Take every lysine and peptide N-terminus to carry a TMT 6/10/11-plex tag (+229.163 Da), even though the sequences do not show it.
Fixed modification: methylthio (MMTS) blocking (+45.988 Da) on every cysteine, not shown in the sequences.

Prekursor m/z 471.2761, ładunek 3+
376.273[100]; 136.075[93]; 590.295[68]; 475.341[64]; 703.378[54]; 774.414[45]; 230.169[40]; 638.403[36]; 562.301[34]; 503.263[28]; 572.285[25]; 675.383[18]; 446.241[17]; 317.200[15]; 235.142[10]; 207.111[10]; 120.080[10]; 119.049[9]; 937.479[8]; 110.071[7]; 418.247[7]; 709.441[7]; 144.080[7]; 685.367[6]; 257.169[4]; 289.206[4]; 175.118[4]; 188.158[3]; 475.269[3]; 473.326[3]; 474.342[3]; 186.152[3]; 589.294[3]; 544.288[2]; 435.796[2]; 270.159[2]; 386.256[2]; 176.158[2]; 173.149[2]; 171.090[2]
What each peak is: {"y1 +K": 376.273, "y2 +V": 475.341, "y3 +Y": 638.403, "y4 +A": 709.441, "b1 +S": 317.200, "b2 +E": 446.241, "b3 +G": 503.263, "b4 +S": 590.295, "b5 +L": 703.378, "b6 +A": 774.414, "b7 +Y": 937.479, "b4-18": 572.285, "b5-18": 685.367, "a1": 289.206, "a2": 418.247, "a3": 475.269, "a4": 562.301, "a5": 675.383, "Y immonium": 136.075, "whole tag": 230.169}
Sequence: SEGSLAYVK
Probability: 99%
Modified residues: only the fixed ones
Calculated monoisotopic mass: 1410.8124 Da
Mass error: -4.2 ppm
Bond coverage: 8 of 8
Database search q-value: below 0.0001
Measured neutral mass: 1410.806 Da

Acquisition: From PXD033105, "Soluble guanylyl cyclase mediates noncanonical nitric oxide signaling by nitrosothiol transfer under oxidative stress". The study covers Mus musculus and Rattus norvegicus. Protease: trypsin. Spectra from Q Exactive HF.